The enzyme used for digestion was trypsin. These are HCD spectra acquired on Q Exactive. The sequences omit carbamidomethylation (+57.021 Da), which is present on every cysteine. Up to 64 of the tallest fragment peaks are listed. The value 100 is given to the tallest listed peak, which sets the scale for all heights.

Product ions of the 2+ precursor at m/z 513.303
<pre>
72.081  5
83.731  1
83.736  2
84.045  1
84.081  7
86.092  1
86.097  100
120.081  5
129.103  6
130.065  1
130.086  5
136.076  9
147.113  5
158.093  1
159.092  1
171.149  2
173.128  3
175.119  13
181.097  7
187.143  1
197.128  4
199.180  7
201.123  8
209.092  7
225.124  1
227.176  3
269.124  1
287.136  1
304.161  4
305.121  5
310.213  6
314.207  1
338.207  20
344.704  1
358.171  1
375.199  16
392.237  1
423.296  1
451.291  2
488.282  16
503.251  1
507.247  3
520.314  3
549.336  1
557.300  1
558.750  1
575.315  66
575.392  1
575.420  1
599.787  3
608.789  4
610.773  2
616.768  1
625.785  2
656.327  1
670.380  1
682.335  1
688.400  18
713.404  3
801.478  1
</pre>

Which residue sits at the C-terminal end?
Arginine [R].

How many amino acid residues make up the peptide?
Its length is 9 residues.

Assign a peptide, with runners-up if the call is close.
[Gln->pyro-Glu]-QLLLSLAER
Chance of being right: 99%

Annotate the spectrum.
175.119 [y1], 304.161 [y2], 375.199 [y3], 488.282 [y4], 575.315 [y5], 688.400 [y6], 344.704 [y6++], 801.478 [y7], 225.124 [b2], 338.207 [b3], 451.291 [b4], 158.093 [y1-NH3], 287.136 [y2-NH3], 358.171 [y3-NH3], 557.300 [y5-H2O], 670.380 [y6-H2O], 392.237 [y7-H2O++], 520.314 [b5-H2O], 84.045 [a1], 197.128 [a2], 310.213 [a3], 423.296 [a4], 173.128 [internal LS-CO], 199.180 [internal LL-CO], 201.123 [internal LS], 227.176 [internal LL], 314.207 [internal LLS], 86.097 [Imm-L/I]

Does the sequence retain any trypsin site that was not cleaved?
No site was missed.